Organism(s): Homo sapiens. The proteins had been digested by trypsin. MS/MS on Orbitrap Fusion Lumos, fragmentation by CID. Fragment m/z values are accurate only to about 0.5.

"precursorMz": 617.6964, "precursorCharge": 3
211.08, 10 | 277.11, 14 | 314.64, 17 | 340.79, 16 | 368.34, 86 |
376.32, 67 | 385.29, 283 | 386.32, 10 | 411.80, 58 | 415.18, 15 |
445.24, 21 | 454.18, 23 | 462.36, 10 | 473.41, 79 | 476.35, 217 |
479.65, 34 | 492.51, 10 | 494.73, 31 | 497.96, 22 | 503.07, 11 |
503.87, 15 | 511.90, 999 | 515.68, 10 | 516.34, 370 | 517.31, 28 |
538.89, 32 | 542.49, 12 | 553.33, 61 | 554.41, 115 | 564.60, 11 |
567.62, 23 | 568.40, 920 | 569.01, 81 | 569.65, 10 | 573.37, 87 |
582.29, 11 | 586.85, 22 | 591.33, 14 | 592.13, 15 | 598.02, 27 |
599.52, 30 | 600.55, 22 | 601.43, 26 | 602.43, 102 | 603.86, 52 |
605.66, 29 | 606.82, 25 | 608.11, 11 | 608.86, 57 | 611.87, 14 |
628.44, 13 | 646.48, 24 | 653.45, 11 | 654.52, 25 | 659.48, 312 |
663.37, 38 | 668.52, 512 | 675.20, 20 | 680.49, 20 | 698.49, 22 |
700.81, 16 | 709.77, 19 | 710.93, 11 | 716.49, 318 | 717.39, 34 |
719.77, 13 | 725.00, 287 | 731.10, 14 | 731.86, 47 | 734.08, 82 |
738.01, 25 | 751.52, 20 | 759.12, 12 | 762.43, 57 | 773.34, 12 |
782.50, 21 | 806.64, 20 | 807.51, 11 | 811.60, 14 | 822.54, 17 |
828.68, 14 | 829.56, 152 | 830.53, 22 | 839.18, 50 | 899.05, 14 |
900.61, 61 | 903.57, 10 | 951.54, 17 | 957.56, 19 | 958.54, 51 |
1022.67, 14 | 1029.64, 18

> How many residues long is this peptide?
It has 15 residues.

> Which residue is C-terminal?
Arginine, symbol R.

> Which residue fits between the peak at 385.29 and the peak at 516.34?
Gap: 131.05 | Match: methionine (M) | Residue mass: 131.04

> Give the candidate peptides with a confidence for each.
(tmt)-LHSLAAEALVTMPIR (99%)

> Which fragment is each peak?
y3-NH3 = 368.34 | b5(2+) = 376.32 | y3 = 385.29 | y3+i = 386.32 | b6(2+) = 411.80 | b7(2+) = 476.35 | b8(2+) = 511.90 | y4 = 516.34 | y4+i = 517.31 | b9(2+) = 568.40 | b11-H2O(2+) = 659.48 | b11(2+) = 668.52 | y6-H2O = 698.49 | y6 = 716.49 | y6+i = 717.39 | b12-H2O(2+) = 725.00 | b12(2+) = 734.08 | b5 = 751.52 | b13(2+) = 782.50 | y7 = 829.56 | y7+i = 830.53 | b14(2+) = 839.18 | y8 = 900.61